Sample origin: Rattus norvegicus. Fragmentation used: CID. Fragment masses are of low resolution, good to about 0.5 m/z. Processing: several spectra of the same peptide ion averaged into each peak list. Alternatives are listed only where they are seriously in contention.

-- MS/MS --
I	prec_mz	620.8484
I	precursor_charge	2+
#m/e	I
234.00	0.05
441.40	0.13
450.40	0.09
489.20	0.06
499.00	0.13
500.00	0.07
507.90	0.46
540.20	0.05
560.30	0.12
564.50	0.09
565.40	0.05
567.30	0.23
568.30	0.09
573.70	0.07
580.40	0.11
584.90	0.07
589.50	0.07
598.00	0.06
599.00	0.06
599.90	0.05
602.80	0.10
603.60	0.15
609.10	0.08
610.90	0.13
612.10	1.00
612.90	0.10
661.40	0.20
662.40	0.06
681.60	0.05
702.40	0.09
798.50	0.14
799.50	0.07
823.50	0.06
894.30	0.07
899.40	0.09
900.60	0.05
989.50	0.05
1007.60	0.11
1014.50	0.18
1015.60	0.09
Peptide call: LLDTHTAAALSK (confidence 0.99)
Elemental formula: C54H93N15O18
Monoisotopic mass: 1239.6823 Da
Bond coverage: 10 of 11
Residues whose order the peaks leave open: S11-K12
Labelled peaks:
mz,ion
234.00,y2
441.40,y9-18^2
450.40,y9^2
489.20,y5
499.00,y10-18^2
507.90,y10^2
560.30,y6
564.50,y11^2
580.40,b5
612.10,p-18^2
661.40,y7
662.40,y7 iso1
681.60,b6
798.50,y8
799.50,y8 iso1
823.50,b8
894.30,b9
899.40,y9
900.60,y9 iso1
989.50,b10-18
1007.60,b10
1014.50,y10
1015.60,y10 iso1